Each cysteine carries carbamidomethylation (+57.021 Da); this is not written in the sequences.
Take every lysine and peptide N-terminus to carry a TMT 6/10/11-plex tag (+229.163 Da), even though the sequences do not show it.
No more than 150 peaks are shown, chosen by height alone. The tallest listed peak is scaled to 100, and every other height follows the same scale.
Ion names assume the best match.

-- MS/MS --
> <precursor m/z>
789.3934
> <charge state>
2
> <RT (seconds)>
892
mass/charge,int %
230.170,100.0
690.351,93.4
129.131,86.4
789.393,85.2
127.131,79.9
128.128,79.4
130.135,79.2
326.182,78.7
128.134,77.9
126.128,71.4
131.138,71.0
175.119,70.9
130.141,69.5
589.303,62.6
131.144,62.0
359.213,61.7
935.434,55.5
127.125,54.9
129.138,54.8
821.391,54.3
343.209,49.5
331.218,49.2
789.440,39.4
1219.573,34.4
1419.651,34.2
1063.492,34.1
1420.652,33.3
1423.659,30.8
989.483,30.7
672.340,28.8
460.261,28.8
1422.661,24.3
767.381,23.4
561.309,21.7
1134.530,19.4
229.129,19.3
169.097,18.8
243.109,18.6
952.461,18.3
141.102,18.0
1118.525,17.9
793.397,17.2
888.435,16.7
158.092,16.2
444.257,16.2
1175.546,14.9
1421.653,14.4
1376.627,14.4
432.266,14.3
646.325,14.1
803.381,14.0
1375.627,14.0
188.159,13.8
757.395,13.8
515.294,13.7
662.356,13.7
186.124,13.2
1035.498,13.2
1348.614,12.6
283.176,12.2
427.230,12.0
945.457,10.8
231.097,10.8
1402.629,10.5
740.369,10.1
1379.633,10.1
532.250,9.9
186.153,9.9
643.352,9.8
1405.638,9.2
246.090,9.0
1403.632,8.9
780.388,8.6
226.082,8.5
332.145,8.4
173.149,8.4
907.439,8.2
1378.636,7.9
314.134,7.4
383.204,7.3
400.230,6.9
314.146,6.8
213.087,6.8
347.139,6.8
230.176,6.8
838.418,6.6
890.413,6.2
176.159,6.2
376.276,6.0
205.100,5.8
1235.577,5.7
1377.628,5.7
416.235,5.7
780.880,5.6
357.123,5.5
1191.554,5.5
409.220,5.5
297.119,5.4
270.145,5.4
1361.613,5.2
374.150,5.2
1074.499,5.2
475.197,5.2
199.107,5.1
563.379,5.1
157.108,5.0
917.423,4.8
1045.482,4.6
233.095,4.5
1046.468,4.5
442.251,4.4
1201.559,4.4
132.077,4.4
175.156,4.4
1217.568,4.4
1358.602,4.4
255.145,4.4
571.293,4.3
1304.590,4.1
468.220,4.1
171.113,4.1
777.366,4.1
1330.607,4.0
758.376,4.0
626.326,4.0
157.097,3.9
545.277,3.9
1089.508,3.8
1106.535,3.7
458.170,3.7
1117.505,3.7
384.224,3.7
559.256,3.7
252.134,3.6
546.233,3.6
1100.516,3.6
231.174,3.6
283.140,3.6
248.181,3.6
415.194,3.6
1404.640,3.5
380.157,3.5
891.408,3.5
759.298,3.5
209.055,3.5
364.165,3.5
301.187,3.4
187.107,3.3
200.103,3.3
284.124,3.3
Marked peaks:
mz,ion
230.17,cleaved tag
690.35,b(4)+
129.13,tag reporter
789.39,p++
127.13,tag reporter
128.13,tag reporter
130.14,tag reporter
326.18,y(3)-NH3+
128.13,tag reporter
126.13,tag reporter
131.14,tag reporter
175.12,y(1)+
130.14,tag reporter
589.30,b(3)+
131.14,tag reporter
359.21,b(1)+
935.43,b(6)+
127.13,tag reporter
129.14,tag reporter
821.39,b(5)+
343.21,y(3)+
331.22,a(1)+
1219.57,y(11)+
1063.49,b(7)+
989.48,y(9)+
672.34,b(4)-H2O+
460.26,b(2)+
561.31,a(3)+
1134.53,b(8)+
229.13,y(2)-NH3+
169.10,internal PA
243.11,internal NQ
141.10,internal PA-CO
1118.53,y(10)+
793.40,a(5)+
888.44,y(8)+
158.09,y(1)-NH3+
444.26,y(4)+
432.27,a(2)+
803.38,b(5)-H2O+
757.40,y(7)+
515.29,y(5)+
662.36,a(4)+
1035.50,a(7)+
427.23,y(4)-NH3+
231.10,internal TE
740.37,y(7)-NH3+
643.35,y(6)+
246.09,internal MN
780.39,p-H2O++
332.15,internal TET
907.44,a(6)+
314.13,internal TET-H2O
314.15,internal NQA
213.09,internal TE-H2O
347.14,internal TMN
205.10,internal TM-CO
1235.58,b(9)+
780.88,p-NH3++
270.15,internal ATP
374.15,internal MNQ
475.20,internal TMNQ
199.11,internal TP
157.11,y(1)-H2O+
917.42,b(6)-H2O+
1045.48,b(7)-H2O+
233.10,internal TM
1046.47,b(7)-NH3+
442.25,b(2)-H2O+
1201.56,y(11)-H2O+
1217.57,b(9)-H2O+
571.29,b(3)-H2O+
171.11,internal TP-CO
626.33,y(6)-NH3+
1106.54,a(8)+
1117.51,b(8)-NH3+
252.13,internal ATP-H2O
1100.52,y(10)-H2O+
231.17,cleaved tag isotope
415.19,internal NQAT
200.10,internal QA
Candidate sequences:
#1 ETETMNQATPAR: 99%
Elemental formula: C61[13C]4H109N18[15N]O24S

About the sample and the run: Species: Rattus norvegicus. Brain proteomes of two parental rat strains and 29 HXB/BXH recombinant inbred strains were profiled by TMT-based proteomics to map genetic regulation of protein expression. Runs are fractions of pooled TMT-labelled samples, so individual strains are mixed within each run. Sample conditions: material: whole brain. Proteins were cut into peptides with trypsin. MS/MS on Orbitrap Fusion, fragmentation by HCD.